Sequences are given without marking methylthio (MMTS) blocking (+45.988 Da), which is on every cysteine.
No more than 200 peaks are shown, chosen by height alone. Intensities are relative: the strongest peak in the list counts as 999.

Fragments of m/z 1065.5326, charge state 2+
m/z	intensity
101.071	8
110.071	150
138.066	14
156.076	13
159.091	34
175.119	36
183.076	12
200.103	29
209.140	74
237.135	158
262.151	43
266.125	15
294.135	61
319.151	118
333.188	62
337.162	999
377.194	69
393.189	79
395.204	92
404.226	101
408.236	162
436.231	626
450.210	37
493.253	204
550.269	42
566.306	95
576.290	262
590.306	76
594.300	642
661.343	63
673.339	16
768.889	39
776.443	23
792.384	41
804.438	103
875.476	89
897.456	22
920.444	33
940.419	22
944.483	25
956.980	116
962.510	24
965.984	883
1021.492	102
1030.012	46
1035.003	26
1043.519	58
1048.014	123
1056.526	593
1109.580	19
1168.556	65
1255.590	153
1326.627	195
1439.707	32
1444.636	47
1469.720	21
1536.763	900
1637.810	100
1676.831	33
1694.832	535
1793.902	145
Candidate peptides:
1) AQHVGTPIASFTQMAWAASR (99%)
Chemical formula: C94H144N28O27S
Monoisotopic mass: 2129.0476 Da
Precursor error: +1.4 ppm
Precursor neutral mass: 2129.051 Da
Stretches of unproven order: none
Peak annotations: y1 at 175.12 | y2 at 262.15 | y3 at 333.19 | y4 at 404.23 | y5 at 590.31 | y6 at 661.34 | y7 at 792.38 | y8 at 920.44 | y9 at 1021.49 | y10 at 1168.56 | y11 at 1255.59 | y12 at 1326.63 | y13 at 1439.71 | y14 at 1536.76 | y14(2+) at 768.89 | y15 at 1637.81 | y16 at 1694.83 | y17 at 1793.90 | y17(2+) at 897.46 | y18(2+) at 965.98 | y19(2+) at 1030.01 | b2 at 200.10 | b3 at 337.16 | b4 at 436.23 | b5 at 493.25 | b6 at 594.30 | b8 at 804.44 | b9 at 875.48 | b10 at 962.51 | b11 at 1109.58 | b14 at 1469.72 | y16-H2O at 1676.83 | y18-H2O(2+) at 956.98 | b2-NH3 at 183.08 | b3-H2O at 319.15 | b6-H2O at 576.29 | b7-H2O at 673.34 | a4 at 408.24 | a6 at 566.31 | a8 at 776.44 | prec-H2O(2+) at 1056.53 | int(HV-CO) at 209.14 | int(HV) at 237.14 | int(QH) at 266.13 | int(HVGT) at 395.20 | immonium Q at 101.07 | immonium H at 110.07 | immonium W at 159.09

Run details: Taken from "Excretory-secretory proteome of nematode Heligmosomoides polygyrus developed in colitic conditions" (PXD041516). Sampled organism(s): Heligmosomoides polygyrus bakeri. Experimental condition: material: excretory-secretory products; time: L4 stage (6 days post infection). The enzyme used for digestion was trypsin. The peptides were measured on LTQ Orbitrap Elite.